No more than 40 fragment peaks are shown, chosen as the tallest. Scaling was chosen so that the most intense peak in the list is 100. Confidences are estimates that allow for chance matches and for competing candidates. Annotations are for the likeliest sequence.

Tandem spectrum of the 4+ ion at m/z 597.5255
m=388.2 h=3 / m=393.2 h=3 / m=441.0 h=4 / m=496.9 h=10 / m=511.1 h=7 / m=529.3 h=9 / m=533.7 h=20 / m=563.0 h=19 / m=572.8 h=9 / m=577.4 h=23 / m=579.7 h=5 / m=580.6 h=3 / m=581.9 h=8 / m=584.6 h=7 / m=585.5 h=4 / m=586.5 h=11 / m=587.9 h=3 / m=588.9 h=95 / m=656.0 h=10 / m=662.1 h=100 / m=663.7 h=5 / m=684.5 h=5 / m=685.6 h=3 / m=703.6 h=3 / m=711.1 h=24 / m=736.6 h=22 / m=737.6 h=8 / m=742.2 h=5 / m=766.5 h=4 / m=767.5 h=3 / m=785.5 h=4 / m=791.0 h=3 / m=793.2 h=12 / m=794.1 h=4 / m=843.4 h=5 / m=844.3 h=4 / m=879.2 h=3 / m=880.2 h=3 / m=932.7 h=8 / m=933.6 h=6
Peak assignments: 766.5 y_6, 736.6 y_12++, 793.2 y_13++, 529.3 y_13+++, 843.4 y_14++, 563.0 y_14+++, 586.5 y_15+++, 711.1 y_18+++, 388.2 b_3-NH3
Top hit: QEFPEATIM(+15.99)RPASM(+15.99)FGYHDK (90%)
Mods: oxidation on M9 and oxidation on M14; Elemental formula: C105H155N27O33S2; Calculated mass: 2386.0722 Da; Intensity explained: 22%; Bonds covered: 6 of 19

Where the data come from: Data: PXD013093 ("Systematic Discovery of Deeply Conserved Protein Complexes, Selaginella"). The sample originates from Selaginella moellendorffii. The sample: run type: fraction series; material: green tissue; extract: native protein extract, size exclusion chromatography; fraction: SEC fraction 05. Digest: trypsin. Analysis was carried out on Orbitrap Fusion Lumos. Expect fragment mass errors of up to 0.5 m/z.